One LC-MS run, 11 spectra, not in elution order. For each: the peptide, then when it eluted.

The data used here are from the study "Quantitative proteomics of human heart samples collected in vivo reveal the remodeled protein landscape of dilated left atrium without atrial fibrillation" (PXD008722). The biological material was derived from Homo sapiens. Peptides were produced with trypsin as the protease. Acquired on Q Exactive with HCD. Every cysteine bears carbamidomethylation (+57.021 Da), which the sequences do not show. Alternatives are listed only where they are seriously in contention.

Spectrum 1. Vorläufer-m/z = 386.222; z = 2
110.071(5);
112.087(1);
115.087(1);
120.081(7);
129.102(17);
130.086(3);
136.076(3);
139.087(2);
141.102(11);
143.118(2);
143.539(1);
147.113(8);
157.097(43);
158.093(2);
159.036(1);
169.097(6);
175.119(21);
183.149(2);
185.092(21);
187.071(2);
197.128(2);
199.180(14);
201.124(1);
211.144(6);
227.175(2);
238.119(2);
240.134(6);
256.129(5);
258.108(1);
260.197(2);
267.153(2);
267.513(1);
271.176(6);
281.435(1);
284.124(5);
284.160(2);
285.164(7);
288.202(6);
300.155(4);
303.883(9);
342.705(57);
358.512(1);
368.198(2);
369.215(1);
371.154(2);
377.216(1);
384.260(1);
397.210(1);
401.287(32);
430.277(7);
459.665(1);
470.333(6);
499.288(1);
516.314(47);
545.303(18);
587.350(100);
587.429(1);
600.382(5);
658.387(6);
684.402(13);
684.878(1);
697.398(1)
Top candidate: SPADLIR (0.99)
What each peak is: 587.350: y(5), 342.705: y(6)²⁺, 516.314: y(4), 157.097: a(2), 401.287: y(3), 185.092: b(2), 175.119: y(1), 199.180: int(LI-CO), 684.402: y(6), 141.102: int(PA-CO), 288.202: y(2), 169.097: int(PA), 271.176: y(2)-NH3, 284.124: int(PAD), 256.129: b(3), 300.155: int(ADL), 227.175: int(LI), 158.093: y(1)-NH3, 238.119: b(3)-H2O, 371.154: b(4), 187.071: int(AD), 377.216: precursor-H2O²⁺, 499.288: y(4)-NH3, 384.260: y(3)-NH3, 112.087: immonium R-NH3, 397.210: int(PADL)
tR = 24.6 min

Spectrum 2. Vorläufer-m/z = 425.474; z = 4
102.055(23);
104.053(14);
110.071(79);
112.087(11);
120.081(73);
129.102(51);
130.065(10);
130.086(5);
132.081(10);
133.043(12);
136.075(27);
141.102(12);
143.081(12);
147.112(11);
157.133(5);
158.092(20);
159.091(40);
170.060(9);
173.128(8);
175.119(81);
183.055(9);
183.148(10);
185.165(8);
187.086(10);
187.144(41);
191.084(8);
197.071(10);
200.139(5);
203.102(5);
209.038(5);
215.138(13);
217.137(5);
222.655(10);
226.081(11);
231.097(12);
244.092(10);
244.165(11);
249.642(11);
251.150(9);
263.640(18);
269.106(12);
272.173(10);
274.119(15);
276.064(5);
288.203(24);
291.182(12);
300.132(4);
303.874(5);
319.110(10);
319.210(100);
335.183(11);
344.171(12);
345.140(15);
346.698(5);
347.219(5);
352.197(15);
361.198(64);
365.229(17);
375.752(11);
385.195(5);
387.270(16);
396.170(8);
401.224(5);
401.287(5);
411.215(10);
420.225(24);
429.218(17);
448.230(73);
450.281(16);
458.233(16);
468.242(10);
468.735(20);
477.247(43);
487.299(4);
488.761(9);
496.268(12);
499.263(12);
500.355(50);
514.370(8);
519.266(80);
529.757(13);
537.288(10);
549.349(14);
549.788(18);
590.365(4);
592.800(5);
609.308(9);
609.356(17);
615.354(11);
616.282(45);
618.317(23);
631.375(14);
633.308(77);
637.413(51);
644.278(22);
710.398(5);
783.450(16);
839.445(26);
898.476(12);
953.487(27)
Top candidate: KVHMITENINASWR (0.99)
What each peak is: 175.119: y(1), 519.266: y(4), 110.071: immonium H, 633.308: y(5), 448.230: y(3), 361.198: y(2), 616.282: y(5)-NH3, 477.247: b(8)²⁺, 187.144: int(IT-CO), 159.091: immonium W, 953.487: b(8), 839.445: b(7), 420.225: b(7)²⁺, 102.055: immonium E, 468.735: b(8)-NH3²⁺, 158.092: y(1)-NH3, 609.356: b(5), 365.229: b(3), 274.119: int(SW), 345.140: int(TEN), 104.053: immonium M, 215.138: int(IT), 231.097: int(TE), 344.171: y(2)-NH3, 496.268: b(4), 269.106: int(HM), 112.087: immonium R-NH3, 226.081: int(EN-H2O), 244.092: int(EN), 411.215: b(7)-H2O²⁺, 468.242: b(8)-H2O²⁺, 346.698: b(6)-H2O²⁺, 710.398: b(6), 203.102: int(TE-CO), 347.219: b(3)-H2O
tR = 32.2 min

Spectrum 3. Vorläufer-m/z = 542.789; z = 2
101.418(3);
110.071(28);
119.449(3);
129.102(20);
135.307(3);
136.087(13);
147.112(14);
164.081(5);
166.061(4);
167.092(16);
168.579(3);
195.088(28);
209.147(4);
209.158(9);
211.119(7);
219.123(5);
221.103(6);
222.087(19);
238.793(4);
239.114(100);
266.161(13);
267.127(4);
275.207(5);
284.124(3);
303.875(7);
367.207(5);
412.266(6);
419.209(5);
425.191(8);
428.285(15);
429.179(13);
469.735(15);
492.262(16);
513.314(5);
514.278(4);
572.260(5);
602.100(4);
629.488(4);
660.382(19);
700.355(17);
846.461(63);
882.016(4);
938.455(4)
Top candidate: THWFTHKK (0.99)
What each peak is: 239.114: b(2), 846.461: y(6), 110.071: immonium H, 129.102: y(1)-H2O, 660.382: y(5), 492.262: y(7)²⁺, 469.735: b(7)²⁺, 147.112: y(1), 266.161: int(HK), 425.191: b(3), 211.119: a(2), 412.266: y(3), 221.103: b(2)-H2O, 367.207: int(THK), 572.260: b(4), 513.314: y(4), 275.207: y(2), 938.455: b(7), 514.278: int(FTHK)
tR = 7.3 min

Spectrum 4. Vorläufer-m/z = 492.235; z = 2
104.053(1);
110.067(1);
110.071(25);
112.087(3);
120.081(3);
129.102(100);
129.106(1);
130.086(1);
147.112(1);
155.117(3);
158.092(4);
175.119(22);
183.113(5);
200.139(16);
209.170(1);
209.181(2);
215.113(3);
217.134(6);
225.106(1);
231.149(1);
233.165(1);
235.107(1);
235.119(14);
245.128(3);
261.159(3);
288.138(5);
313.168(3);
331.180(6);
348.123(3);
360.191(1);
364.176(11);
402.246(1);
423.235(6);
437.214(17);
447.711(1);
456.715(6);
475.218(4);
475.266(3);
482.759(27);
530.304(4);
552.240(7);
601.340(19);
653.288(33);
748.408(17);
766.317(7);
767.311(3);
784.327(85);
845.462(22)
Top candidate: AKMTDFDR (0.99)
What each peak is: 784.327: y(6), 653.288: y(5), 175.119: y(1), 437.214: y(3), 200.139: b(2), 552.240: y(4), 766.317: y(6)-H2O, 331.180: b(3), 456.715: y(7)²⁺, 183.113: b(2)-NH3, 158.092: y(1)-NH3, 120.081: immonium F, 313.168: b(3)-H2O, 112.087: immonium R-NH3, 348.123: int(MTD), 447.711: y(7)-H2O²⁺, 104.053: immonium M
tR = 14.7 min

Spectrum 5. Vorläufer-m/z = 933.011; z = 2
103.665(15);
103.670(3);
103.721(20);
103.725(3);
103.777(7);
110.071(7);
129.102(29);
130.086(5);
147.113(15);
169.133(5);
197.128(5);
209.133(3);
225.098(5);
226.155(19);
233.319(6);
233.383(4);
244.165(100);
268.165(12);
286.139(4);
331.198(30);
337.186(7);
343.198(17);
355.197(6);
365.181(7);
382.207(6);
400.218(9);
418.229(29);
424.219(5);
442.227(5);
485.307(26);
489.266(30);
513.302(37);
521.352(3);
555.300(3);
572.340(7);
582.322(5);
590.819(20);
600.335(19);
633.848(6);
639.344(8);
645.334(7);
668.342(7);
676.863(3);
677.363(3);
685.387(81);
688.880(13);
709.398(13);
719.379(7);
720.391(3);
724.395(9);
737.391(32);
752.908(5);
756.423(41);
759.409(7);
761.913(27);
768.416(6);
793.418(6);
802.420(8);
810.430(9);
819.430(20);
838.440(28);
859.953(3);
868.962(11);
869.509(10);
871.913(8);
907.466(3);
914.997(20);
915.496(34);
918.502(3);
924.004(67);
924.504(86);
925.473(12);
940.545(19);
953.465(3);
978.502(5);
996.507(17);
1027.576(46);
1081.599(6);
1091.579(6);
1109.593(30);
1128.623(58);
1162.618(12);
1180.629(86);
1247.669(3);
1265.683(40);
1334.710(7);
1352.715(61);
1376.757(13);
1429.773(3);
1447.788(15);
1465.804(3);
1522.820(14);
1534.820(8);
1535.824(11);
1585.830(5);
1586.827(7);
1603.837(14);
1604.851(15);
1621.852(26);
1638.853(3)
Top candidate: KVDGISHTSALAPVASSPK (0.99)
What each peak is: 244.165: y(2), 924.504: precursor-NH3²⁺, 1180.629: b(12), 685.387: y(7), 924.004: precursor-H2O²⁺, 1352.715: y(14), 1128.623: y(12), 1027.576: y(11), 756.423: y(8), 1265.683: y(13), 513.302: b(5), 737.391: b(7), 489.266: y(5), 331.198: y(3), 1109.593: b(11), 129.102: y(1)-H2O, 418.229: y(4), 838.440: b(8), 761.913: y(16)²⁺, 1621.852: b(17), 485.307: a(5), 590.819: b(12)²⁺, 819.430: y(17)²⁺, 600.335: b(6), 940.545: y(10), 226.155: y(2)-H2O, 996.507: b(10), 343.198: b(3), 1447.788: b(15), 147.113: y(1), 1604.851: b(17)-H2O 13C, 1522.820: y(16), 1603.837: b(17)-H2O, 1376.757: b(14), 709.398: a(7), 688.880: b(14)²⁺, 925.473: b(9), 268.165: int(APV), 1162.618: b(12)-H2O, 868.962: y(18)²⁺, 1535.824: b(16) 13C, 869.509: y(9), 724.395: b(15)²⁺, 400.218: b(4), 639.344: b(13)²⁺, 802.420: b(17)-H2O²⁺, 1534.820: b(16), 1334.710: y(14)-H2O, 668.342: y(14)-NH3²⁺, 572.340: a(6), 110.071: immonium H, 719.379: b(7)-H2O, 1091.579: b(11)-H2O, 1081.599: a(11), 355.197: int(PVAS), 382.207: b(4)-H2O, 442.227: int(PVASS), 752.908: y(16)-H2O²⁺, 978.502: b(10)-H2O, 582.322: b(6)-H2O, 169.133: int(PV-CO), 225.098: int(SH), 197.128: int(PV), 130.086: y(1)-NH3, 286.139: int(DGI), 907.466: b(9)-H2O, 859.953: b(18)²⁺, 555.300: b(11)²⁺, 1465.804: y(15), 677.363: y(14)²⁺ 13C, 1429.773: b(15)-H2O, 676.863: y(14)²⁺, 1247.669: y(13)-H2O
tR = 23.7 min

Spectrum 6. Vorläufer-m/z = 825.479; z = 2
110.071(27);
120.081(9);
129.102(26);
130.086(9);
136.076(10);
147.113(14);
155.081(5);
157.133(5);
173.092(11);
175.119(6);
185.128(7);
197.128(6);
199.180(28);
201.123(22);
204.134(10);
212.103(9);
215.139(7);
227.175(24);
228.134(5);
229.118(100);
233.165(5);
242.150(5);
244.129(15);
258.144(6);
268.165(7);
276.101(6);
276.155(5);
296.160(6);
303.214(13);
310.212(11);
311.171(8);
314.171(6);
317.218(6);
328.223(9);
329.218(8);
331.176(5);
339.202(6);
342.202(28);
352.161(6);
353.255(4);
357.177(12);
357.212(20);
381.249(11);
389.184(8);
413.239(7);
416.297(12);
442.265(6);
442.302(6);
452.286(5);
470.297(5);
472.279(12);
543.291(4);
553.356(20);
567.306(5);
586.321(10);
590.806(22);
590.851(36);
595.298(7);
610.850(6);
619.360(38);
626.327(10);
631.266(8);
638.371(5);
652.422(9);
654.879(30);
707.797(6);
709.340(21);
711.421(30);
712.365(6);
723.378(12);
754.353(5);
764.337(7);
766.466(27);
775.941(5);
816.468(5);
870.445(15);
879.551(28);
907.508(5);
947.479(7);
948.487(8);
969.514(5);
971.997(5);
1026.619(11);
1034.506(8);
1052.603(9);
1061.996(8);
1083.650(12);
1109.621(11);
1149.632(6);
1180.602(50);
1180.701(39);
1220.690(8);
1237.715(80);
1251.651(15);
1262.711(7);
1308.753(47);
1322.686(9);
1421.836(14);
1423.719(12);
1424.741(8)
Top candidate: VEIAGPGFINVHLRK (0.99)
What each peak is: 229.118: b(2), 1237.715: y(11), 1308.753: y(12), 1180.701: y(10), 619.360: y(11)²⁺, 590.851: y(10)²⁺, 654.879: y(12)²⁺, 711.421: y(13)²⁺, 879.551: y(7), 342.202: b(3), 110.071: immonium H, 766.466: y(6), 129.102: y(1)-H2O, 201.123: a(2), 553.356: y(4), 1421.836: y(13), 147.113: y(1), 303.214: y(2), 1083.650: y(9), 416.297: y(3), 1026.619: y(8), 130.086: y(1)-NH3, 120.081: immonium F, 212.103: int(GPG), 652.422: y(5), 1220.690: y(11)-NH3, 185.128: int(IA), 413.239: b(4), 339.202: int(IAGP), 610.850: y(11)-NH3²⁺, 296.160: int(EIA-H2O), 314.171: int(EIA), 816.468: precursor-H2O²⁺, 242.150: int(IAG), 775.941: y(14)²⁺, 157.133: int(IA-CO), 155.081: int(GP), 228.134: int(IN)
tR = 39.2 min

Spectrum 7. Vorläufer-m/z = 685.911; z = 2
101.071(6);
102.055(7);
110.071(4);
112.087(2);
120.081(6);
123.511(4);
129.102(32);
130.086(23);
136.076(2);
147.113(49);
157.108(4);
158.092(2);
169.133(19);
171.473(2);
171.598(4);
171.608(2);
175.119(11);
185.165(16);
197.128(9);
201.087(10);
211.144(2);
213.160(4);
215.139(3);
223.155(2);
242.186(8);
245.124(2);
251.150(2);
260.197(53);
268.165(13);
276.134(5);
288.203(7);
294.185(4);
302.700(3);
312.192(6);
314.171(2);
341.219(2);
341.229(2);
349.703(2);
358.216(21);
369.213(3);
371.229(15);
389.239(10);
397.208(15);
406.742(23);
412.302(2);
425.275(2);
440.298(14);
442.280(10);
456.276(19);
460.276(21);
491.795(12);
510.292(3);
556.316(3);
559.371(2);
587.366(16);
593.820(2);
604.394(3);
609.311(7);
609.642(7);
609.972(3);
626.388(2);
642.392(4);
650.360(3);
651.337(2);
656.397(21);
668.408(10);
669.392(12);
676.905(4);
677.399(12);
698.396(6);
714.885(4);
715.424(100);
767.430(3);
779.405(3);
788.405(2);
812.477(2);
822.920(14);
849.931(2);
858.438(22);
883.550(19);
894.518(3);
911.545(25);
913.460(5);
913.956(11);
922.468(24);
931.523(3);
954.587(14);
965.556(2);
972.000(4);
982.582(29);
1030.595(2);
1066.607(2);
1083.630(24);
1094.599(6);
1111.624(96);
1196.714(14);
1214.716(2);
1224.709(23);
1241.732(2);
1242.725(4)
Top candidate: RALVFQPVAELK (0.99)
What each peak is: 715.424: b(6), 1111.624: b(10), 260.197: y(2), 147.113: y(1), 129.102: y(1)-H2O, 982.582: b(9), 911.545: b(8), 1083.630: a(10), 406.742: b(7)²⁺, 130.086: y(1)-NH3, 1224.709: b(11), 358.216: b(6)²⁺, 460.276: y(4), 656.397: y(6), 456.276: b(8)²⁺, 883.550: a(8), 169.133: int(PV-CO), 185.165: int(LV-CO), 587.366: b(5), 371.229: y(3)-H2O, 397.208: int(PVAE), 1196.714: a(11), 954.587: a(9), 440.298: b(4), 268.165: int(PVA), 677.399: precursor-NH3²⁺, 491.795: b(9)²⁺, 389.239: y(3), 201.087: int(AE), 197.128: int(PV), 242.186: y(2)-H2O, 102.055: immonium E, 101.071: immonium Q, 1094.599: b(10)-NH3, 698.396: b(6)-NH3, 120.081: immonium F, 276.134: int(FQ), 676.905: precursor-H2O²⁺, 213.160: int(LV), 931.523: y(8), 556.316: b(10)²⁺, 767.430: y(7)-NH3, 894.518: b(8)-NH3, 510.292: int(PVAEL), 965.556: b(9)-NH3, 112.087: immonium R-NH3, 1214.716: y(11), 412.302: a(4), 559.371: a(5), 812.477: b(7), 341.229: b(3), 314.171: int(AEL), 349.703: b(6)-NH3²⁺, 1030.595: y(9)
tR = 39.3 min

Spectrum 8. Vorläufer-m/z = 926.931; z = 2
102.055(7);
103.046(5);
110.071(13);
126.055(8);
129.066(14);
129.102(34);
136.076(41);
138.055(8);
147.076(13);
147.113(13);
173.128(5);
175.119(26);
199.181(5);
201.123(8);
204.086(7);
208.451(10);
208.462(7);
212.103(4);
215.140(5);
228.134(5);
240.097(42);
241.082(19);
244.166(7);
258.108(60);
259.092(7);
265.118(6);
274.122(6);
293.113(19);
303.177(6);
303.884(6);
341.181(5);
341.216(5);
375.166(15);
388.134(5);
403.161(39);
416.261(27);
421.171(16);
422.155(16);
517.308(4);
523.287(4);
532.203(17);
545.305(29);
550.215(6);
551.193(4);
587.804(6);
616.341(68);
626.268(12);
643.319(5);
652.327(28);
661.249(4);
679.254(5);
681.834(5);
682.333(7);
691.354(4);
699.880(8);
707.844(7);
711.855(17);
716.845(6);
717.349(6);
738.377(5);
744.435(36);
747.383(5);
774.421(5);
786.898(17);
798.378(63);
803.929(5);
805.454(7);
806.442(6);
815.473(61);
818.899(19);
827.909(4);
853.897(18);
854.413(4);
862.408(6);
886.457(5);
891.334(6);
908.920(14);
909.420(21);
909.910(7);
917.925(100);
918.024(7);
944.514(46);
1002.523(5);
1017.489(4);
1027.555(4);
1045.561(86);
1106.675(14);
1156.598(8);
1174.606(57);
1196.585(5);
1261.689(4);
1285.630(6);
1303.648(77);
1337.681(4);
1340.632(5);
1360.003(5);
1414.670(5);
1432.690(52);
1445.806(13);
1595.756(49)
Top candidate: EQYEEETEAKAELQR (0.99)
What each peak is: 917.925: precursor-H2O²⁺, 1045.561: y(9), 1303.648: y(11), 616.341: y(5), 798.378: y(13)²⁺, 815.473: y(7), 258.108: b(2), 1174.606: y(10), 1432.690: y(12), 1595.756: y(13), 944.514: y(8), 240.097: b(2)-H2O, 136.076: immonium Y, 403.161: b(3)-H2O, 744.435: y(6), 545.305: y(4), 652.327: y(11)²⁺, 416.261: y(3), 175.119: y(1), 241.082: b(2)-NH3, 293.113: int(YE), 853.897: y(14)-NH3²⁺, 532.203: b(4)-H2O, 421.171: b(3), 422.155: int(YEE), 1156.598: y(10)-H2O, 259.092: int(EE), 102.055: a(1), 707.844: y(12)-H2O²⁺, 265.118: int(YE-CO), 862.408: y(14)²⁺, 891.334: b(7)-H2O, 717.349: y(12)²⁺ 13C, 303.177: y(2), 1285.630: y(11)-H2O, 716.845: y(12)²⁺, 587.804: y(10)²⁺, 550.215: b(4), 643.319: y(11)-H2O²⁺, 679.254: b(5), 388.134: int(EEE), 1414.670: y(12)-H2O, 523.287: y(9)²⁺, 661.249: b(5)-H2O, 1027.555: y(9)-H2O
tR = 34.3 min

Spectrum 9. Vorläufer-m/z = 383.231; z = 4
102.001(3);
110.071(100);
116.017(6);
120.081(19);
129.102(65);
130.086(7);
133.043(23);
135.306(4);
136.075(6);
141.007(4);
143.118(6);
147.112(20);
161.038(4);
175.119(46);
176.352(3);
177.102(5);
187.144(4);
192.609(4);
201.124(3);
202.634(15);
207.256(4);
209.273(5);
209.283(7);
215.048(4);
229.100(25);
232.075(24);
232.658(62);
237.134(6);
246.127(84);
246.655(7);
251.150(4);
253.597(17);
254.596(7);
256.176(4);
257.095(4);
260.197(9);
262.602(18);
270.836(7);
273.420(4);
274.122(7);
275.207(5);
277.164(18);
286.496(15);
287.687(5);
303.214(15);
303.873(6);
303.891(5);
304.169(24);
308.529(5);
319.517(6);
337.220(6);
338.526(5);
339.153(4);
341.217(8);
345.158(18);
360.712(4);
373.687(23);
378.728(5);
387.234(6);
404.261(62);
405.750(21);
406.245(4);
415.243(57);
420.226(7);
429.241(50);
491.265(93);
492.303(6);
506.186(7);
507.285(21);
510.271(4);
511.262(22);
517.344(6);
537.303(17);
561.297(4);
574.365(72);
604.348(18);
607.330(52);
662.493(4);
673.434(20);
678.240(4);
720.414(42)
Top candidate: VRVHDLHVGITKR (0.99)
What each peak is: 110.071: immonium H, 574.365: y(5), 404.261: y(3), 607.330: b(5), 429.241: b(7)²⁺, 175.119: y(1), 720.414: b(6), 304.169: b(5)²⁺, 405.750: y(7)²⁺, 507.285: b(9)²⁺, 673.434: y(6), 120.081: b(2)-NH3²⁺, 303.214: y(2), 202.634: y(3)²⁺, 286.496: b(7)³⁺, 246.655: b(4)²⁺, 270.836: y(7)³⁺, 517.344: y(4), 337.220: y(6)²⁺, 319.517: b(8)³⁺, 237.134: int(VH), 492.303: b(4), 387.234: y(3)-NH3, 338.526: b(9)³⁺, 287.687: y(5)²⁺, 378.728: precursor-H2O⁴⁺, 308.529: y(8)³⁺, 256.176: b(2), 360.712: b(6)²⁺, 251.150: int(LH)
tR = 17.5 min

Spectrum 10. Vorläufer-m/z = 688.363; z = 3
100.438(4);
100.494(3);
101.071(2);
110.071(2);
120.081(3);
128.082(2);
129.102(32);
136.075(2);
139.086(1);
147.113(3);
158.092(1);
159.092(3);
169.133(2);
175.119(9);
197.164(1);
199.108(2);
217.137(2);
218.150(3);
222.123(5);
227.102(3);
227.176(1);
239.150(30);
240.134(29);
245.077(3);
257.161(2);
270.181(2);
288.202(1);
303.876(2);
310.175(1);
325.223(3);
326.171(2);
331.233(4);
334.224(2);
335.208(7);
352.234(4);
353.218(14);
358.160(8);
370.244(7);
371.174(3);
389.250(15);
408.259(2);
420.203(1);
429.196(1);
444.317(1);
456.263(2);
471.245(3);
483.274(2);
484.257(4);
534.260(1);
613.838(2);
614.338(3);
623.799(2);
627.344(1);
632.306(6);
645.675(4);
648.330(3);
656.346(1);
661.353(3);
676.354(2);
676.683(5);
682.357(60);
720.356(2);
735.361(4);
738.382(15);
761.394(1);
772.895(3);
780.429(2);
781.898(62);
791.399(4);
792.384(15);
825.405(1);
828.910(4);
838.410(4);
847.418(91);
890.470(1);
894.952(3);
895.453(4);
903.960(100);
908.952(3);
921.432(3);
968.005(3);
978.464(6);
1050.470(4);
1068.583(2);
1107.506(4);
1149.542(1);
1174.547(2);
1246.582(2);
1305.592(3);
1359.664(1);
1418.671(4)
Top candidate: QKIMSVIREWGSGSDTLR (0.99)
What each peak is: 903.960: y(16)²⁺, 847.418: y(15)²⁺, 781.898: y(14)²⁺, 682.357: precursor-H2O³⁺, 239.150: b(2)-H2O, 240.134: b(2)-NH3, 389.250: y(3), 792.384: y(8), 738.382: y(13)²⁺, 353.218: b(3)-NH3, 175.119: y(1), 370.244: b(3), 632.306: y(11)²⁺, 978.464: y(9), 828.910: b(15)-H2O²⁺, 484.257: b(4)-NH3, 352.234: b(3)-H2O, 645.675: y(17)³⁺, 1107.506: y(10), 838.410: y(15)-H2O²⁺, 735.361: y(7), 895.453: y(16)-NH3²⁺, 968.005: y(17)²⁺, 648.330: y(6), 159.092: immonium W, 120.081: b(2)-H2O²⁺, 772.895: y(14)-H2O²⁺, 894.952: y(16)-H2O²⁺, 623.799: y(11)-NH3²⁺, 483.274: b(4)-H2O, 1246.582: y(11)-NH3, 257.161: b(2), 101.071: a(1), 1068.583: b(9)-NH3, 288.202: y(2), 656.346: b(11)-NH3²⁺, 627.344: b(10)-H2O²⁺, 1359.664: y(12)-NH3, 158.092: y(1)-NH3
tR = 41.9 min

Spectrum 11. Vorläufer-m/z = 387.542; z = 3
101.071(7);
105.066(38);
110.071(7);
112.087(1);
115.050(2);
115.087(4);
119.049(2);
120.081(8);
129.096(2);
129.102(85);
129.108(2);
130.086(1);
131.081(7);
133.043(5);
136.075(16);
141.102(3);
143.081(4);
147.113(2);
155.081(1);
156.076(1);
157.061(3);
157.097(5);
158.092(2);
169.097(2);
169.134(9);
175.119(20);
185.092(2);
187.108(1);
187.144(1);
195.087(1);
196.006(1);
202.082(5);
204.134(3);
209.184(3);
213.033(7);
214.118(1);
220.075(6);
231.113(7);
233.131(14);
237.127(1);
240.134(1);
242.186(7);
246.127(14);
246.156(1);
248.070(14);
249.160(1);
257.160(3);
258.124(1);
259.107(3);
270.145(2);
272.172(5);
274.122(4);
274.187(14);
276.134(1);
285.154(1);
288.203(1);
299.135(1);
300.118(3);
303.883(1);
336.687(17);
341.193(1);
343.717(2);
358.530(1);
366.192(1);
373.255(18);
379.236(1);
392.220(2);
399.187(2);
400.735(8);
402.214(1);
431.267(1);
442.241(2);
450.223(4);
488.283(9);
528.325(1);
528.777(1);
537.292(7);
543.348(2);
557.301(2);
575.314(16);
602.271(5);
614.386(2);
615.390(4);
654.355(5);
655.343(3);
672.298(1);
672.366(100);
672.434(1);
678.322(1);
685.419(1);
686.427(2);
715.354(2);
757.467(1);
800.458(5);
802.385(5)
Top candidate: SCLKPSDVVR (0.99)
What each peak is: 672.366: y(6), 175.119: y(1), 373.255: y(3), 336.687: y(6)²⁺, 575.314: y(5), 246.127: int(CL-CO), 248.070: b(2), 274.187: y(2), 488.283: y(4), 400.735: y(7)²⁺, 242.186: int(LK), 537.292: y(9)²⁺, 220.075: a(2), 800.458: y(7), 654.355: y(6)-H2O, 157.097: int(PS-CO), 133.043: immonium C(cam), 274.122: int(CL), 655.343: y(6)-NH3, 300.118: int(PSD), 257.160: y(2)-NH3, 185.092: int(PS), 399.187: int(PSDV), 392.220: y(7)-NH3²⁺, 557.301: y(5)-H2O, 158.092: y(1)-NH3, 358.530: y(9)³⁺, 112.087: immonium R-NH3, 528.777: y(9)-NH3²⁺, 402.214: int(CLK)
tR = 19.0 min